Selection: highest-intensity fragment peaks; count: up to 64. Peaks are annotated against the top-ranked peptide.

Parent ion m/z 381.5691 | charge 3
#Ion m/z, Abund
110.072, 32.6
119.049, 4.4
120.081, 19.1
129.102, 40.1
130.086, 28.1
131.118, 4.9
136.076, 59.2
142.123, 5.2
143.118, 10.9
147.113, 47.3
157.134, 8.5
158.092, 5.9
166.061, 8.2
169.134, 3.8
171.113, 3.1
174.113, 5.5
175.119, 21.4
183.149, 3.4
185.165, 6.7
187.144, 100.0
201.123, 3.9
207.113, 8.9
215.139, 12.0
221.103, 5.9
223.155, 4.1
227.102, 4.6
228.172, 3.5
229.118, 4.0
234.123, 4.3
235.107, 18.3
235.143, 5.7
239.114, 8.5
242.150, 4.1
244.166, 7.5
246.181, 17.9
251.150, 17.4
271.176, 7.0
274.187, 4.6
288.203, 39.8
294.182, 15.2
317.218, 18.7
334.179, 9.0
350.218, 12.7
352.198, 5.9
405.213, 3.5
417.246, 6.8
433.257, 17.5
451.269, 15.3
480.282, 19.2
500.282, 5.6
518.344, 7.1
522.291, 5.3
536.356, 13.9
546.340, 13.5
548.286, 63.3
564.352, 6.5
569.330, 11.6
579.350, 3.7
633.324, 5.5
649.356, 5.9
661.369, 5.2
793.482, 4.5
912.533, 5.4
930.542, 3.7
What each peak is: 147.113 (y(1) +K), 246.181 (y(2) +V), 317.218 (y(3) +A), 480.282 (y(4) +Y), 579.350 (y(5) +V), 793.482 (y(7) +TL), 930.542 (y(8) +H), 350.218 (b(3) +VIH), 451.269 (b(4) +T), 564.352 (b(5) +L), 129.102 (y(1)-H2O), 130.086 (y(1)-NH3), 228.172 (y(2)-H2O), 912.533 (y(8)-H2O), 433.257 (b(4)-H2O), 546.340 (b(5)-H2O), 185.165 (a(2)), 536.356 (a(5)), 352.198 (IHT internal), 110.072 (imm H), 136.076 (imm Y)
Top hit: VIHTLVYAVK (almost certain, 99%)
Precursor error: -0.4 ppm
Bonds covered: 8 of 9
Order taken from the database: V1-I2

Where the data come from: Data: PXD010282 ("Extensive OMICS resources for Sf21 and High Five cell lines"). The study covers Spodoptera frugiperda and Trichoplusia ni. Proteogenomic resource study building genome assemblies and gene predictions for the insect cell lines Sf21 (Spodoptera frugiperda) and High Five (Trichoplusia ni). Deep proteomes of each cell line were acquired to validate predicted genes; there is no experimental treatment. Conditions of this sample: strain: Sf21; material: cells; extract: tryptic peptides, high pH reversed-phase prefractionated; method: MaxQuant Andromeda peak list, HCD FTMS. The protein sample was treated with trypsin for digestion. Where isotope peaks gave a fragment's charge, it was converted to its singly charged m/z.